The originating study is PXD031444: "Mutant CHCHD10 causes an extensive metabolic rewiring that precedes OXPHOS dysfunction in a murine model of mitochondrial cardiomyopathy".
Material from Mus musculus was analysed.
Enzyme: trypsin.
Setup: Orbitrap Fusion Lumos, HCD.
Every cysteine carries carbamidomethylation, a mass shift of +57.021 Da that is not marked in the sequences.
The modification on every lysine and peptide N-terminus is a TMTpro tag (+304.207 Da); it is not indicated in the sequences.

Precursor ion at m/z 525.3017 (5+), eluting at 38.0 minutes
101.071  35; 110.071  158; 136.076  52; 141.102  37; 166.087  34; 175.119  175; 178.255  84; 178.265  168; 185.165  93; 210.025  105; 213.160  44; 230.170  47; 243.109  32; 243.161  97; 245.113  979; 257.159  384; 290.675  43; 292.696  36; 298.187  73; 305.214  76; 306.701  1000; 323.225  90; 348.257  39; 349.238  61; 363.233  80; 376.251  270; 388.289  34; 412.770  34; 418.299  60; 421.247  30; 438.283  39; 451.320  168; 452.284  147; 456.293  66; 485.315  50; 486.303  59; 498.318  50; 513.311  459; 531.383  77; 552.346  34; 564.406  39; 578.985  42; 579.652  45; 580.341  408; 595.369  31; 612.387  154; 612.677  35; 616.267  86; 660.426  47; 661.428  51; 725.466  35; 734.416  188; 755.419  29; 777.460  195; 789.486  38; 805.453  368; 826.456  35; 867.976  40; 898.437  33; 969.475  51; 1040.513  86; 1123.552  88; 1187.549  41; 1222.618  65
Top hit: AHVIVM[Oxidation]AATNRPNSIDPALRR, probability 90%
PTMs: oxidation on M6
Theoretical neutral mass: 2621.4509 Da
Precursor error: +8.1 ppm
Explained intensity: 45%
Bonds covered: 9 of 20
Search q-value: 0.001
Organism: Mus musculus
Measured neutral mass: 2621.472 Da
Order taken from the database: T9-D16, P17-R20
Fragment assignments: 110.071 -> immonium H, 175.119 -> y1, 185.165 -> int. VI-CO, 213.160 -> int. VI, 257.159 -> b2 2+, 298.187 -> y5-NH3 2+, 305.214 -> tag ion, 306.701 -> y5 2+, 348.257 -> a1, 363.233 -> b4 2+, 376.251 -> b1, 412.770 -> b5 2+, 438.283 -> int. PALR, 485.315 -> a2, 498.318 -> y4-NH3, 513.311 -> b2, 595.369 -> y5-NH3, 612.387 -> b3, 725.466 -> b4, 734.416 -> b11-NH3 2+, 755.419 -> y13 2+, 826.456 -> y15 2+